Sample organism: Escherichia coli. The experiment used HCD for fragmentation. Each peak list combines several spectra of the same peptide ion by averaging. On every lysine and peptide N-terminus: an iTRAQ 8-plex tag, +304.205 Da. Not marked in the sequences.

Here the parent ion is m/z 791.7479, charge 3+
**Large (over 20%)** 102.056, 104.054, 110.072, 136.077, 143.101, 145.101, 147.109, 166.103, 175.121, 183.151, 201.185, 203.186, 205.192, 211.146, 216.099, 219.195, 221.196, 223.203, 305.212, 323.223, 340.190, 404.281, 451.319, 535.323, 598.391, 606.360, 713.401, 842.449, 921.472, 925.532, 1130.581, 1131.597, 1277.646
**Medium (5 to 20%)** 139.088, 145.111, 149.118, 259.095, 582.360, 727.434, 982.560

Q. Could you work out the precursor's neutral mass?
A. The calculation (m/z − 1.00728) × 3 returns 2372.222 Da.

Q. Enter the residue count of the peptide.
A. 16 amino acid residues.

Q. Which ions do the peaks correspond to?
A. immonium E 102.06; immonium M 104.05; cleaved tag 305.21; internal EPL 340.19; b1 404.28; y1 451.32; b2 535.32; y2 598.39; b3 606.36; y3 727.43; b6 921.47; y5 925.53; y6 982.56; b8 1131.60

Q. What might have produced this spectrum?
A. VMAGEEPLEMGPTEFK
Probability correct: 99%

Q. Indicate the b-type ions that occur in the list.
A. b1, b2, b3, b6 and b8.

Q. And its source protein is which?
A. Phosphate regulon transcriptional regulatory protein PhoB (phoB, P0AFJ5), residues 146 to 161.